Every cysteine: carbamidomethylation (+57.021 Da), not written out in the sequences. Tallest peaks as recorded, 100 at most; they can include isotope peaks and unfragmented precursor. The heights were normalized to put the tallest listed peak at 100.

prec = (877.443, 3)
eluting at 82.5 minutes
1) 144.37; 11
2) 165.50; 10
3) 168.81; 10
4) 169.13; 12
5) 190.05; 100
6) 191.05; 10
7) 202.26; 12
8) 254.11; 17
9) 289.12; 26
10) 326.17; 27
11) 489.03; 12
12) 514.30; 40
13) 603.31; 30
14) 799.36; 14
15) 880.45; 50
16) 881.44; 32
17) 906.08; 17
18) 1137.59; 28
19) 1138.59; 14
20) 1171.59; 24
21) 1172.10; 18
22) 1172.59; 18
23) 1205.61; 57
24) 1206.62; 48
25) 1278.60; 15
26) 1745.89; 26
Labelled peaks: b1 (190.05); b1 13C (191.05); b2 (289.12); int(PVE) (326.17); y4 (514.30); y11++ (603.31); y8 (880.45); y21++ (1171.59); y21++ 13C (1172.10); y11 (1205.61); y11 13C (1206.62)
What it could be:
1. [Acetyl]-M[Oxidation]VPSSPAVEK[GG]QVPVEPGPDPELR [60%]

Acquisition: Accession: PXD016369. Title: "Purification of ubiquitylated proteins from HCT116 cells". Species: Homo sapiens. Recorded for this sample: strain: HCT116; material: cells; health: colon carcinoma; treatment: untreated; dose: 0 M; time: 0 min; extract: di-Gly peptide enrichment of TUBE-captured ubiquitylated proteins. The protease used was trypsin. Run on Q Exactive.